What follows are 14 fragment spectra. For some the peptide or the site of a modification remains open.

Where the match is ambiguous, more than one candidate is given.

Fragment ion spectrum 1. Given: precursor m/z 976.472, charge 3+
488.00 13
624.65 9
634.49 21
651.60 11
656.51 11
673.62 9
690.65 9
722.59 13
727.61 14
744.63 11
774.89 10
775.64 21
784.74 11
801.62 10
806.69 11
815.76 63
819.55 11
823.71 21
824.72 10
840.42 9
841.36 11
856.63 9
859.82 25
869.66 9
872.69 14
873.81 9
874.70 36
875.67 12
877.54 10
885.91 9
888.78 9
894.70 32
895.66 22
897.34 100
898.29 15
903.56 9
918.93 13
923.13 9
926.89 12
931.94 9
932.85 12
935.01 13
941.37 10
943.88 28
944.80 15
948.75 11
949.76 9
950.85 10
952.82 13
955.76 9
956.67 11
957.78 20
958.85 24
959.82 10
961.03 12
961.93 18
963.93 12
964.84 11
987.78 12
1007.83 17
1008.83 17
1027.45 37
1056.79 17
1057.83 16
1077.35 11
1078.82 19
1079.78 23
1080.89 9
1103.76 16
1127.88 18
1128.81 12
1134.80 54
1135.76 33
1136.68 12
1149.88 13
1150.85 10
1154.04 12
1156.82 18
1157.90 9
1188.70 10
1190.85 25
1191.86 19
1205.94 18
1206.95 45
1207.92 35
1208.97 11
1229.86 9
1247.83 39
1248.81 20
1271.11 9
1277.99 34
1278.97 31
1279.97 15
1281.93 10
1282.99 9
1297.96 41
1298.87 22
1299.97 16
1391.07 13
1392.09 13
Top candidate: AMALMGAEVLFYPTAIGSEPQDSGLDSR with an M+1 precursor
How sure: probable, 85%
Alternative assignments: nothing close
Chemical formula: C127H200N32O43S2
Matched peaks: 897.34 [y17^2], 815.76 [y16^2], 1134.80 [b11], 1297.96 [b12], 1247.83 [y12], 1027.45 [y19^2], 874.70 [b9], 1135.76 [b11 iso1], 1190.85 [y11 or b23^2], 1298.87 [b12 iso1], 634.49 [y6], 775.64 [b8], 1248.81 [y12 iso1], 1103.76 [y10], 875.67 [b9 iso1], 987.78 [b10], 956.67 [y9-18], 856.63 [b9-18]

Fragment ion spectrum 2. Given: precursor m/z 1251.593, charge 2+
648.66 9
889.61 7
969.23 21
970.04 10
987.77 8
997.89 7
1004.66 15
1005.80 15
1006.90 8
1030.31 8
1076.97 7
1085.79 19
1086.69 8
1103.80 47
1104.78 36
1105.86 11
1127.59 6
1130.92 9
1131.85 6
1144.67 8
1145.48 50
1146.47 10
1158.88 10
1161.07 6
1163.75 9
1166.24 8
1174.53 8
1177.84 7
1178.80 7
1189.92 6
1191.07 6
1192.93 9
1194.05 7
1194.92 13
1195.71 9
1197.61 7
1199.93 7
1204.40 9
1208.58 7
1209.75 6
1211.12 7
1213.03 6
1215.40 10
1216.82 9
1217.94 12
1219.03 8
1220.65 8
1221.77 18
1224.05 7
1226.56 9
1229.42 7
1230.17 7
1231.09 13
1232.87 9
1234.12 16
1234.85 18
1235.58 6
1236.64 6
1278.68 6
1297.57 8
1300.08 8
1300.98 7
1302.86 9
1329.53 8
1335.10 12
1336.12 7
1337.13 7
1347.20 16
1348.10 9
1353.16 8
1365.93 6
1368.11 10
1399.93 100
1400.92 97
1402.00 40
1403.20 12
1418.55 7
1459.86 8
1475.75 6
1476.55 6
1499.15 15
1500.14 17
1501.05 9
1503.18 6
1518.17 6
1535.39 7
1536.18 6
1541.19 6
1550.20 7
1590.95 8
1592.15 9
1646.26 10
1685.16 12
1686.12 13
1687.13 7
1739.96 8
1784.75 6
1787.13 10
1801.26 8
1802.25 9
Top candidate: DVPEYLTGEVPGDYGFDPFGLSK
How sure: uncertain, 60%
Alternative assignments: nothing close
Matched peaks: 1399.93 [y13], 1400.92 [y13 iso1], 1103.80 [b10], 1104.78 [b10 iso1], 1085.79 [b10-18], 1004.66 [b9], 1686.12 [y16 iso1], 1685.16 [y16], 648.66 [y6], 1302.86 [y12], 1130.92 [y10], 1086.69 [b10-18 iso1], 1739.96 [b16], 1131.85 [y10 iso1]

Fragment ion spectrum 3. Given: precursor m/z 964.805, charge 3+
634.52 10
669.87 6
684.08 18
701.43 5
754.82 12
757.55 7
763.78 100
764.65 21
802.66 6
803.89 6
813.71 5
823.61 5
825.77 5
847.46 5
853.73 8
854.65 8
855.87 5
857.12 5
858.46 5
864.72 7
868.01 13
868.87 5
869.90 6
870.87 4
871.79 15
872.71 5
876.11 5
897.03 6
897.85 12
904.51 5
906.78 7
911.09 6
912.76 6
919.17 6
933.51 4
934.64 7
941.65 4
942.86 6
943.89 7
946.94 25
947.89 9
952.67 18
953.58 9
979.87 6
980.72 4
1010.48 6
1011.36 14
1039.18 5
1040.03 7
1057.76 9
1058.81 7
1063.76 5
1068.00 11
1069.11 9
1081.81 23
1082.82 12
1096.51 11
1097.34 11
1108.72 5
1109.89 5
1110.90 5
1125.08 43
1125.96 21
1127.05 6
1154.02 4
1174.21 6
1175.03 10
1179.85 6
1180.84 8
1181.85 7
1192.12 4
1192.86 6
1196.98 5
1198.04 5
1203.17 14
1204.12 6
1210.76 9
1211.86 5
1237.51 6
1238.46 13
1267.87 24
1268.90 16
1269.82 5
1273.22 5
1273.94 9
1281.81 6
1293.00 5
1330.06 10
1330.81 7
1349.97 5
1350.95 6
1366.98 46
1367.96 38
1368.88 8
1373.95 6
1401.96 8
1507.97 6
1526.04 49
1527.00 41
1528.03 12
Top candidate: WEALQENPLEGVPFTVEEFEEALSK with an M+1 precursor
How sure: probable, 85%
Alternative assignments: nothing close
Chemical formula: C132H195N29O44
Matched peaks: 763.78 [y13^2], 1526.04 [y13], 1366.98 [b12], 1527.00 [y13 iso1], 1367.96 [b12 iso1], 1267.87 [b11], 1081.81 [y9 or b9], 684.08 [b12^2], 952.67 [y8], 1268.90 [b11 iso1], 871.79 [b7], 1011.36 [y18^2], 754.82 [y13-18^2], 1330.06 [b23^2], 1210.76 [b10], 953.58 [y8 iso1], 1180.84 [y10], 854.65 [b7-17], 1181.85 [y10 iso1], 757.55 [b6], 1281.81 [y11], 1192.86 [b10-18], 1211.86 [b10 iso1], 823.61 [y7], 872.71 [b7 iso1], 1196.98 [y21^2]

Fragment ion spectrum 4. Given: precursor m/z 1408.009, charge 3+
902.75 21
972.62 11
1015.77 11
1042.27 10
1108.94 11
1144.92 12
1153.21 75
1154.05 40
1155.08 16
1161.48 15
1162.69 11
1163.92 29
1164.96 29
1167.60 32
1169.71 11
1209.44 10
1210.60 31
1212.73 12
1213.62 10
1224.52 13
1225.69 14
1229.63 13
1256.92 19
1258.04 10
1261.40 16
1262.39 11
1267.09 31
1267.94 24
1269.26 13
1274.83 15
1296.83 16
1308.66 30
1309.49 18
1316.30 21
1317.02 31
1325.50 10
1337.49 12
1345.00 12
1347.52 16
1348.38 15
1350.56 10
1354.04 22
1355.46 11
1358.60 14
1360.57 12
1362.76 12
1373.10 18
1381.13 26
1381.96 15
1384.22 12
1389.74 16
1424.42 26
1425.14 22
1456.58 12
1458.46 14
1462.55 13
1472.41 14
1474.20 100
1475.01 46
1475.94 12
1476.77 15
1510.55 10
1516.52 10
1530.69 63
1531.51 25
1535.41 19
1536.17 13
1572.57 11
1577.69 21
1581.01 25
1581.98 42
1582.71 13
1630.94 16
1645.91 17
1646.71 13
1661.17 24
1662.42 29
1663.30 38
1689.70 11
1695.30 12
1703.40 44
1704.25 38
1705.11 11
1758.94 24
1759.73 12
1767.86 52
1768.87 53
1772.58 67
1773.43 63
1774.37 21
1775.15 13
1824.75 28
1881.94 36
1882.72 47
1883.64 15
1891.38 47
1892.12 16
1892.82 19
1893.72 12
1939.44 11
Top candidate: MDVIDLEDETIDAEVLSSMAVTN(deam)EHFQTALGTSNPSALR with an M+1 precursor
How sure: outside chance, 35%
Alternative assignments: MDVIDLEDETIDAEVLSSMAVTNEHFQ(deam)TALGTSNPSALR with an M+1 precursor (outside chance, 5%)
Matched peaks for the leading candidate: 1474.20 [y28^2], 1530.69 [y29^2], 1767.86 [y33^2], 1703.40 [y32^2], 1881.94 [y35^2], 1317.02 [y25^2], 1210.60 [y23^2], 1267.09 [y24^2], 1381.13 [y26^2], 1645.91 [y31^2], 1389.74 [b12], 1161.48 [b10]

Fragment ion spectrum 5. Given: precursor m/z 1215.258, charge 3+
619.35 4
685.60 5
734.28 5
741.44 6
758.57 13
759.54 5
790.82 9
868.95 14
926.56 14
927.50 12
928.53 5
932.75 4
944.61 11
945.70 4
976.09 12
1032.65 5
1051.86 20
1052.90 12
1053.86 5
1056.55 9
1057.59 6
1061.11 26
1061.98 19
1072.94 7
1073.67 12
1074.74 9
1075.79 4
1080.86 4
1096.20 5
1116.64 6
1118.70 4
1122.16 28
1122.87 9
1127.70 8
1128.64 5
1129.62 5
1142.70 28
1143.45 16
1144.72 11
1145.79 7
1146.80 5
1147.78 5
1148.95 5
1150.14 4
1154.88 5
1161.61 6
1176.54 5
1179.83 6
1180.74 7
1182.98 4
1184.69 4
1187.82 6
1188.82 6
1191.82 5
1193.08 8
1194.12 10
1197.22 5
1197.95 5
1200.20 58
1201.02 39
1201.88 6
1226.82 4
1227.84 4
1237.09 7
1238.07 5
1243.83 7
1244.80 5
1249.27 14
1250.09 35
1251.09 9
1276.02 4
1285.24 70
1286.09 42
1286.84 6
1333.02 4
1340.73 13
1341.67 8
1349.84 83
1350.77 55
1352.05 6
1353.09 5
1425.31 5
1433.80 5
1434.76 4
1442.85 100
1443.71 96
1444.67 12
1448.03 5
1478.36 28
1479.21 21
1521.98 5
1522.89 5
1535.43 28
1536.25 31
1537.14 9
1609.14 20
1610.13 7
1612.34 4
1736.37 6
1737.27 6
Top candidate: DYFM(ox)NAWEAVDYGLVDGVIDDGKPGLVAPIGEAK with an M+3 precursor
How sure: uncertain, 40%
Alternative assignments: DYFM(ox)N(deam)AWEAVDYGLVDGVIDDGKPGLVAPIGEAK with an M+2 precursor (outside chance, 25%)
Matched peaks for the leading candidate: 1051.86 [y11 or y22-18^2], 868.95 [y18^2], 1249.27 [y25^2], 1194.12 [b21-18^2], 1179.83 [y12]

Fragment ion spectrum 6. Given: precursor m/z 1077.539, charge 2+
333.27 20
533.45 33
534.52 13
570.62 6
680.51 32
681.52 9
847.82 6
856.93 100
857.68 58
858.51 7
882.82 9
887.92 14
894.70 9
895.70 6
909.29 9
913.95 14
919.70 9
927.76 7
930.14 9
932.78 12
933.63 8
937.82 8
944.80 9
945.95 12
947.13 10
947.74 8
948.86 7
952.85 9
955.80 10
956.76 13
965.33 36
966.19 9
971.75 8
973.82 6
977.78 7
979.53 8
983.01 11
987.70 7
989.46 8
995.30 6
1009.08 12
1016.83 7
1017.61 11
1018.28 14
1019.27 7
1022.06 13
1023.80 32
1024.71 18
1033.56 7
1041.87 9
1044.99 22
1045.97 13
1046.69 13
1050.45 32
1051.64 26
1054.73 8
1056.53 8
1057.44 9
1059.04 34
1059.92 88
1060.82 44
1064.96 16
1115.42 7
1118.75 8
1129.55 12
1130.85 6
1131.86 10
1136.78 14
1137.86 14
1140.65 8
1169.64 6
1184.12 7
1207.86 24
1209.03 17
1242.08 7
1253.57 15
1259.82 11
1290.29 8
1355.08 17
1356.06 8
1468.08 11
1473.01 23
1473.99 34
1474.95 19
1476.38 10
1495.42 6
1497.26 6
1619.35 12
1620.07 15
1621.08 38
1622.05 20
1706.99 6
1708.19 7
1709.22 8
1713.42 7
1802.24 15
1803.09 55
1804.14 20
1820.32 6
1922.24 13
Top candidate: no reliable match

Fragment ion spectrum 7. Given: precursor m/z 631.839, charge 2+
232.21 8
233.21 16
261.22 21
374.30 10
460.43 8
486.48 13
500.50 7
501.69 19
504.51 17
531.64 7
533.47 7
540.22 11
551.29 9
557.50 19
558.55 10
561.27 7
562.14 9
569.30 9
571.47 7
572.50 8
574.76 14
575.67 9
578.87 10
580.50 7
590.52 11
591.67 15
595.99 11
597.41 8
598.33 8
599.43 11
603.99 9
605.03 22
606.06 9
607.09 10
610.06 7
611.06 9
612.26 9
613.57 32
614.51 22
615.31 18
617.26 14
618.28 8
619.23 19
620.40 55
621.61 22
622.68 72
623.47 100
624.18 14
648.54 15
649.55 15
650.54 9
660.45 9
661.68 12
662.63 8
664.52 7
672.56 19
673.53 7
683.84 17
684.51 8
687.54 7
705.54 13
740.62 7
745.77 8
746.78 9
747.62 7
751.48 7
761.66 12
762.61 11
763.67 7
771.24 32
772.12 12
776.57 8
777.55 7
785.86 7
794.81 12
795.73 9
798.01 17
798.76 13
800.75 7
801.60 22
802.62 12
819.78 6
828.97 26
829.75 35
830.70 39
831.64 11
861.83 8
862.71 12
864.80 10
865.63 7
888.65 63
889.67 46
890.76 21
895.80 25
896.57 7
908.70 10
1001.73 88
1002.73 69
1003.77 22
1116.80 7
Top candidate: LFLSEDPAELK with an M+1 precursor
How sure: secure, 99%
Alternative assignments: nothing close
Chemical formula: C58H92N12O19
Matched peaks: 1001.73 [y9], 622.68 [precursor-18^2], 888.65 [y8], 889.67 [y8 iso1], 801.60 [y7], 261.22 [b2], 501.69 [y9^2], 672.56 [y6], 557.50 [y5], 705.54 [b6], 590.52 [b5], 374.30 [b3], 572.50 [b5-18], 460.43 [y4], 673.53 [y6 iso1], 687.54 [b6-18]

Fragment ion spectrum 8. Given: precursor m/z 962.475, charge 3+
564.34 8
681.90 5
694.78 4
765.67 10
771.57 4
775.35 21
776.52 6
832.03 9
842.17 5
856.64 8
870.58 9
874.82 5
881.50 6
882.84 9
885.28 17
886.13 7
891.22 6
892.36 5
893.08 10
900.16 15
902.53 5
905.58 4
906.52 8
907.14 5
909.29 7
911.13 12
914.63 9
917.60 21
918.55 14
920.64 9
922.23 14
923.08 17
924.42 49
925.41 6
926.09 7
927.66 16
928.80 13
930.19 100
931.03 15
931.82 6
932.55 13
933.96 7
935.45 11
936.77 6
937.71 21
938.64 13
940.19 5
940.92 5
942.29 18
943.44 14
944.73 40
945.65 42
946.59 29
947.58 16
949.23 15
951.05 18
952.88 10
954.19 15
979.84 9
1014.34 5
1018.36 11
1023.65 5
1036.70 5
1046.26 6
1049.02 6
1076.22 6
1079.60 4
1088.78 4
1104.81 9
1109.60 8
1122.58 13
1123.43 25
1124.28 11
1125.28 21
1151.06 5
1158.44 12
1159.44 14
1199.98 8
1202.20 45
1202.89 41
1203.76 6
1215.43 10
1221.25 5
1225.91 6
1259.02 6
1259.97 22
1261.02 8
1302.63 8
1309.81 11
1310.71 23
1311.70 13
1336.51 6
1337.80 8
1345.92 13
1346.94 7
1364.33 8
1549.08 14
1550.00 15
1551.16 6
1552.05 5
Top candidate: VPATNSAPSEVAVLPQ(deam)KEEGDSTAQSSGK
How sure: uncertain, 40%
Alternative assignments: VPATNSAPSEVAVLPQKEEGDSTAQ(deam)SSGK (outside chance, 25%)
Matched peaks for the leading candidate: 1202.20 [y24^2], 1123.43 [y22^2], 937.71 [y10], 1550.00 [y15], 938.64 [y10 iso1], 1309.81 [y26^2], 765.67 [y8], 832.03 [y16^2], 1104.81 [b22^2], 920.64 [y10-17], 1551.16 [y15 iso1], 1036.70 [b11-17]

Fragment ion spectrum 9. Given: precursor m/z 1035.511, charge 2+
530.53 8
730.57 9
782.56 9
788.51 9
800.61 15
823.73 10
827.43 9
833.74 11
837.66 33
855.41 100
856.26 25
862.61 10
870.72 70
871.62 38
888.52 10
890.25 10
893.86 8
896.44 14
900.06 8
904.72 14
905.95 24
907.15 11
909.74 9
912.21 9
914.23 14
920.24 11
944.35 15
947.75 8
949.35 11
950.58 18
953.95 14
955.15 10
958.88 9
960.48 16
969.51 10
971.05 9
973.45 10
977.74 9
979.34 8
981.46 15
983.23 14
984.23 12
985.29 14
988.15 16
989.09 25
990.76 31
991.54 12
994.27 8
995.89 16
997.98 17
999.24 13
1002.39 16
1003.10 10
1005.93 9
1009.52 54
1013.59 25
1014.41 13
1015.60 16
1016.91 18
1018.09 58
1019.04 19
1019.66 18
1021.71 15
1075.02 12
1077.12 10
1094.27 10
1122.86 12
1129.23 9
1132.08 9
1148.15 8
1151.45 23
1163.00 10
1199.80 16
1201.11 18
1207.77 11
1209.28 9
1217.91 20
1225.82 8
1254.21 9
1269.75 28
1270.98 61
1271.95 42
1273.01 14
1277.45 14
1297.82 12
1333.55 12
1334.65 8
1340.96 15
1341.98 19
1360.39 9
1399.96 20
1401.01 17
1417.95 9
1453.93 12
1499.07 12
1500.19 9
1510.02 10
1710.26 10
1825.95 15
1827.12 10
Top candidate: DFVPSALAFLM(ox)N(deam)GESDIVK
How sure: uncertain, 50%
Alternative assignments: nothing close
Matched peaks: 855.41 [y16^2], 1009.52 [y9], 1269.75 [y11], 862.61 [y8], 730.57 [b7]

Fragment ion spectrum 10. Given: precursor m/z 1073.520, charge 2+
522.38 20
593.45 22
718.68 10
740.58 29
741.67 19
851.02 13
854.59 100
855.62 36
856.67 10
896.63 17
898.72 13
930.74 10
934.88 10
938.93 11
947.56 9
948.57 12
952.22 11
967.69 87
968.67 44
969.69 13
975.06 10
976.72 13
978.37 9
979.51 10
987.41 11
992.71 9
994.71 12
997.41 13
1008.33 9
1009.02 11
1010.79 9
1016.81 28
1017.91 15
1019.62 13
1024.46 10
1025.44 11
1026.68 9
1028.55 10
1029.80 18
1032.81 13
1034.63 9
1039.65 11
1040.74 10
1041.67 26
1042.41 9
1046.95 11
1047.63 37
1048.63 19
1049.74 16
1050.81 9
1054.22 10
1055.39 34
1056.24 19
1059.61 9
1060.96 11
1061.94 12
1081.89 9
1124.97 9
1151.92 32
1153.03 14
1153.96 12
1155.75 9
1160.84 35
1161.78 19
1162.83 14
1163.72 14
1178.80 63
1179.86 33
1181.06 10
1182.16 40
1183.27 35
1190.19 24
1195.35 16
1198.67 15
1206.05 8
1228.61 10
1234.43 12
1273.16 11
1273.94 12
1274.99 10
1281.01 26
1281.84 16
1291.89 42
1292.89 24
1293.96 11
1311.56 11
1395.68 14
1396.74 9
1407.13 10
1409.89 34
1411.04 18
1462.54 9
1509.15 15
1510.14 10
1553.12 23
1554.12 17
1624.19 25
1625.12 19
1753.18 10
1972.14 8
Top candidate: MTYLQVEEAILNFAEAM(ox)R with an M+1 precursor
How sure: probable, 85%
Alternative assignments: MTYLQVEEAILN(deam)FAEAM(ox)R (outside chance, 15%)
Chemical formula: C94H149N23O30S2
Matched peaks for the leading candidate: 854.59 [y7], 967.69 [y8], 1178.80 [b10], 968.67 [y8 iso1], 1291.89 [b11], 1047.63 [b9-18], 855.62 [y7 iso1], 1160.84 [b10-18], 1409.89 [y12], 1179.86 [b10 iso1], 1151.92 [y10], 740.58 [y6], 1292.89 [b11 iso1], 1553.12 [b13], 593.45 [y5], 522.38 [y4], 1411.04 [y12 iso1], 1554.12 [b13 iso1], 1153.03 [y10 iso1], 976.72 [b8-18], 994.71 [b8], 1273.94 [b11-18], 1753.18 [b15], 1274.99 [b11-18 iso1]

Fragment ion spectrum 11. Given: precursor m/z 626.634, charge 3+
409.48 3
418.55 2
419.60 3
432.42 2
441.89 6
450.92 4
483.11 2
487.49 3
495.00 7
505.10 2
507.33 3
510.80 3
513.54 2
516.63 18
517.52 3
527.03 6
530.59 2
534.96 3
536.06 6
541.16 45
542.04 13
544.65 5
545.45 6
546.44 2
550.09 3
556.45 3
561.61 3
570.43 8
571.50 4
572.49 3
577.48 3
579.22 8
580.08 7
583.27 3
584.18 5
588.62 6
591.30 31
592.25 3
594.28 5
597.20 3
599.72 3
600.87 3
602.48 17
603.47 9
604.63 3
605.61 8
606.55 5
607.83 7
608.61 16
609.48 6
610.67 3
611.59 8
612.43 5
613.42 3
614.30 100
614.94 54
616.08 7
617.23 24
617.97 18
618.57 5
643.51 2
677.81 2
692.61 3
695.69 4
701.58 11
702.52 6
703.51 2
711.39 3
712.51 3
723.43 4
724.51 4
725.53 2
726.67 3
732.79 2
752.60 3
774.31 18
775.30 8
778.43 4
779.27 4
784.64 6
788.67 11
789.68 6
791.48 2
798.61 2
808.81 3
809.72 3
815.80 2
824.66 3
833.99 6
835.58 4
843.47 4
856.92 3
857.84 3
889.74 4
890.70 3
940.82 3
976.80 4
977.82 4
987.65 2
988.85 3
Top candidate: YTHYM(ox)TSSTSVDINLK with an M+2 precursor
How sure: uncertain, 45%
Alternative assignments: nothing close
Matched peaks: 602.48 [y5], 788.67 [y7], 701.58 [y6], 789.68 [y7 iso1], 702.52 [y6 iso1], 487.49 [y4]

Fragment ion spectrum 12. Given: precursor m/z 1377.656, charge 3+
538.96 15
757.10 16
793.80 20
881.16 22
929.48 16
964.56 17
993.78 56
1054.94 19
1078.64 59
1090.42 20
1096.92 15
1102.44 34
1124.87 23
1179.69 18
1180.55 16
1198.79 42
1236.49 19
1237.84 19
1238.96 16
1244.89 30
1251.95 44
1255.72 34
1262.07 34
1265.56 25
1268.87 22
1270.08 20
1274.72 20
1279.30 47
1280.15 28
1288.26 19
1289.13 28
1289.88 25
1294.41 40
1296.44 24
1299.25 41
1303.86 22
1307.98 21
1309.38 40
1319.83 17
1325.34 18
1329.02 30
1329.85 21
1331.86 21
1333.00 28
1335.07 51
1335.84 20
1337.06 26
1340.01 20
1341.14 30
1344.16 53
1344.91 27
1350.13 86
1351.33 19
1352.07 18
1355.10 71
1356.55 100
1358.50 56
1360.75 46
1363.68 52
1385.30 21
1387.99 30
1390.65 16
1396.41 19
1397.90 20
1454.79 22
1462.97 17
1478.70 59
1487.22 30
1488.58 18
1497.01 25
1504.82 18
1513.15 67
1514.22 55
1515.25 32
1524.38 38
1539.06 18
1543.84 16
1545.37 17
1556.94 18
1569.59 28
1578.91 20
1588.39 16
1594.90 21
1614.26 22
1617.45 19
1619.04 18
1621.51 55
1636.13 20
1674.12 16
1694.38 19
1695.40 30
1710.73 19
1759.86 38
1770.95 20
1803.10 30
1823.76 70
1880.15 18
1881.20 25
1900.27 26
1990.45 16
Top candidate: FPQIQEFSQAYGM(ox)TETTGLGASGEAPFGSAGLLTAN(deam)HEAK
How sure: favoured, 65%
Alternative assignments: nothing close
Matched peaks: 1823.76 [y36^2], 1078.64 [y23^2], 993.78 [y21^2], 1358.50 [b26^2], 1621.51 [y33^2], 1309.38 [b25^2], 1294.41 [y27^2], 1102.44 [b20^2], 1329.02 [y39^3], 1296.44 [y38^3], 1770.95 [y18], 1179.69 [y25^2], 1880.15 [y37^2], 1539.06 [b30^2], 1543.84 [b13], 929.48 [y19^2]

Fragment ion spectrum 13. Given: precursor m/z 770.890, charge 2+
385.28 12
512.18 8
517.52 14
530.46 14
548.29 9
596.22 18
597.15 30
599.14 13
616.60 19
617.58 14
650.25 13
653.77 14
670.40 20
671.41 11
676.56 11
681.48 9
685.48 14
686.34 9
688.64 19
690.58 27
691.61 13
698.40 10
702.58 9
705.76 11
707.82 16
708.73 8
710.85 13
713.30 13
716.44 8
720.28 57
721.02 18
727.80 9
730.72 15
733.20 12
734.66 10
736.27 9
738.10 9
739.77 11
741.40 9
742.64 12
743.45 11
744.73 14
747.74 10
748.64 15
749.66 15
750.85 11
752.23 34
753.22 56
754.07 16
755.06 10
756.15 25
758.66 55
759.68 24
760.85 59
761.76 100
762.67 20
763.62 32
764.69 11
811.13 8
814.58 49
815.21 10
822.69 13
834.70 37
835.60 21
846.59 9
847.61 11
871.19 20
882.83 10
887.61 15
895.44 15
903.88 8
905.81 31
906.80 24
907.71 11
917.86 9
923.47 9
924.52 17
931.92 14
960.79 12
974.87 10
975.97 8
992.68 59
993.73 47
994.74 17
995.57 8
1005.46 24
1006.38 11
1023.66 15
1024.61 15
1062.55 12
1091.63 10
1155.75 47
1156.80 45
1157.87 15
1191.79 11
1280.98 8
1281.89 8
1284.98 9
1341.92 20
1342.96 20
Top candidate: TPGEYSAAFVEQLK with an M+1 precursor
How sure: secure, 99%
Alternative assignments: nothing close
Chemical formula: C70H106N16O23
Matched peaks: 761.76 [precursor-18^2], 992.68 [y9], 720.28 [y13^2], 1155.75 [y10], 993.73 [y9 iso1], 834.70 [y7], 763.62 [y6], 905.81 [y8], 835.60 [y7 iso1], 1342.96 [y12 iso1], 1341.92 [y12], 616.60 [y5], 924.52 [b9], 1023.66 [b10], 887.61 [y8-18], 530.46 [b5-18], 517.52 [y4], 385.28 [b4], 764.69 [y6 iso1], 548.29 [b5], 1280.98 [b12]

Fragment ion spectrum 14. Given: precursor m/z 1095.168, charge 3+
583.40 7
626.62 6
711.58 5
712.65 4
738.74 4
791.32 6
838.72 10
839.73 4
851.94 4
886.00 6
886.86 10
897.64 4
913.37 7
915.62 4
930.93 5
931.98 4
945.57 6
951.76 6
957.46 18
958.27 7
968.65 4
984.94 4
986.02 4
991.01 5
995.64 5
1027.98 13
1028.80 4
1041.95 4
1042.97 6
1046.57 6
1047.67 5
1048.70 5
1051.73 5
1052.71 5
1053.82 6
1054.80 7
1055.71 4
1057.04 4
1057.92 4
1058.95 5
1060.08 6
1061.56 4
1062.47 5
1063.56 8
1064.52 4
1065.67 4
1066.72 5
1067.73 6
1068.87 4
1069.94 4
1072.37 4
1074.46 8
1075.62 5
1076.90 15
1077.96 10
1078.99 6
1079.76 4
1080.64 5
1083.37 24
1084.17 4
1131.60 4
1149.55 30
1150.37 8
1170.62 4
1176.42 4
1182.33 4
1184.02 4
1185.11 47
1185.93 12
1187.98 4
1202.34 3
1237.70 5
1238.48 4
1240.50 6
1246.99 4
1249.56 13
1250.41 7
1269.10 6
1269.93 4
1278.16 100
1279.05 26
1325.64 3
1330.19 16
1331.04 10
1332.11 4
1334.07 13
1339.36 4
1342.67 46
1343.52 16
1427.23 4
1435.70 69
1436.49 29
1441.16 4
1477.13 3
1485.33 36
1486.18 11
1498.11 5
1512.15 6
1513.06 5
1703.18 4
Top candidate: QWVWEGEANEN(deam)DYSVYEETDPDKLIPR
How sure: uncertain, 60%
Alternative assignments: QWVWEGEAN(deam)ENDYSVYEETDPDKLIPR (outside chance, 25%)
Matched peaks for the leading candidate: 1278.16 [y22^2], 1435.70 [y24^2], 1185.11 [y20^2], 1342.67 [y23^2], 1485.33 [y25^2], 1149.55 [y19^2], 1083.37 [b9-17 or y18-18^2], 957.46 [y24^3], 1334.07 [y23-17^2 or y23-18^2], 1249.56 [y21^2], 1027.98 [y17^2], 838.72 [y7], 839.73 [y7 iso1]

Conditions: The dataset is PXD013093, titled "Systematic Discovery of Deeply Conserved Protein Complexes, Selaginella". Material from Selaginella moellendorffii was analysed. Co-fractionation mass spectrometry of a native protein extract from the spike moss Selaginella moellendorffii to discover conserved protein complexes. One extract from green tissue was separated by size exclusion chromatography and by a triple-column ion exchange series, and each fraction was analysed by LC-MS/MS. Cleaved with trypsin. MS instrument: Orbitrap Fusion Lumos. Expect fragment mass errors of up to 0.5 m/z.